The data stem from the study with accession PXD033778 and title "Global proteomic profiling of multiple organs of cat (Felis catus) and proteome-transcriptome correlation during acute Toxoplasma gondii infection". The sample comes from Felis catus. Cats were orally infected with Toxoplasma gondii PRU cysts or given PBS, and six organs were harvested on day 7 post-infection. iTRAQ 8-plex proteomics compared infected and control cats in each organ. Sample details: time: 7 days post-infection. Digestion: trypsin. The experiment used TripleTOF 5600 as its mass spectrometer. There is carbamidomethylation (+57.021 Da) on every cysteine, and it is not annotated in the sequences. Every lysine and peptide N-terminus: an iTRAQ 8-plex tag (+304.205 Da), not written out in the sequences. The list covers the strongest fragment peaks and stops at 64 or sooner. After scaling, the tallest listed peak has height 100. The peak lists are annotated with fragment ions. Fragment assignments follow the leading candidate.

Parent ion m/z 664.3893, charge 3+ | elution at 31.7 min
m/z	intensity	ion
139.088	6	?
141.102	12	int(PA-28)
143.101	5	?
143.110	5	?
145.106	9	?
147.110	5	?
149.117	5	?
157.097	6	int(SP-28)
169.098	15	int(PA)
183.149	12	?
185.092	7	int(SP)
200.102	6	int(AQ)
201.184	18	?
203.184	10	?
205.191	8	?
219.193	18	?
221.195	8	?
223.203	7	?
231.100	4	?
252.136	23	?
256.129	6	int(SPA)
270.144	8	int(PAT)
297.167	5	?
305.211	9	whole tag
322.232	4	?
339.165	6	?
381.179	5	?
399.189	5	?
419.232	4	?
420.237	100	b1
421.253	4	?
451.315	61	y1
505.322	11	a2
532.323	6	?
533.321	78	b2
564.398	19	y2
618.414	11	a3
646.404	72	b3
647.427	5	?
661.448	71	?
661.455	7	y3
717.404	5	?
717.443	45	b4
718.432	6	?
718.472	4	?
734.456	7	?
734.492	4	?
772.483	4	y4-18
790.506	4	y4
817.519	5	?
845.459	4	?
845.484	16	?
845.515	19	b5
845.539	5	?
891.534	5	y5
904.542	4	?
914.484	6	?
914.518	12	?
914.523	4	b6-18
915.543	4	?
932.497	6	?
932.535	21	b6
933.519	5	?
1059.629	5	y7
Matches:
1) DILAQSPATEPLK (0.99)
Elemental formula: C75[13C]14H151N21[15N]2O27; Calculated monoisotopic mass: 1990.1560 Da; Mass error: -5.0 ppm; Matched intensity: 60%; From protein: Laminin subunit beta 1 (LAMB1, A0ABI7X5Y1); Protein's organism: Felis catus; Residues whose order the peaks leave open: P7-A8